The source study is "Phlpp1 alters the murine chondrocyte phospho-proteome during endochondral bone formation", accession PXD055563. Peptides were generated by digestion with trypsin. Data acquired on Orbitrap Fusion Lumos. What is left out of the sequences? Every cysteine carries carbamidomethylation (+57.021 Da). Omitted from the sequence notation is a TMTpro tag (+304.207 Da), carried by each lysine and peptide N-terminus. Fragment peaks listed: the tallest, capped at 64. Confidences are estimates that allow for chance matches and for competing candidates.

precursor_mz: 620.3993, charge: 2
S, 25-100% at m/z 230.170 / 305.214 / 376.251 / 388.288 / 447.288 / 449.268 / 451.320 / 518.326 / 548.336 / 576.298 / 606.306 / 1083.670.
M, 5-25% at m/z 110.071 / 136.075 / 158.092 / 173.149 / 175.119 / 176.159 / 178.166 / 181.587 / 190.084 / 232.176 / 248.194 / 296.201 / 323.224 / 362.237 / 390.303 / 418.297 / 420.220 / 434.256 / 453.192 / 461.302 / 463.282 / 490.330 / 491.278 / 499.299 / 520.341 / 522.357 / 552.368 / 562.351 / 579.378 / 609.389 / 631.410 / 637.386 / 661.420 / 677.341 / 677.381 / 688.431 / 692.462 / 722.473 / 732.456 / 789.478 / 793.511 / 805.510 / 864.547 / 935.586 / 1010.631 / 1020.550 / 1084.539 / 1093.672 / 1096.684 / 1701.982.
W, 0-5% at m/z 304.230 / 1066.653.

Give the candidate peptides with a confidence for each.
- AAALGTK (firm, 99%)

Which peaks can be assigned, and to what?
305.214 is cleaved tag; 376.251 is b1; 447.288 is b2; 451.320 is y1; 490.330 is a3; 518.326 is b3; 552.368 is y2; 609.389 is y3; 631.410 is b4; 688.431 is b5; 722.473 is y4; 789.478 is b6; 793.511 is y5; 864.547 is y6

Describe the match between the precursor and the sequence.
We calculate m/z 620.3995, so the error is -0.3 ppm.

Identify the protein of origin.
Replication factor C subunit 1 (Rfc1, P35601), residues 459 to 465.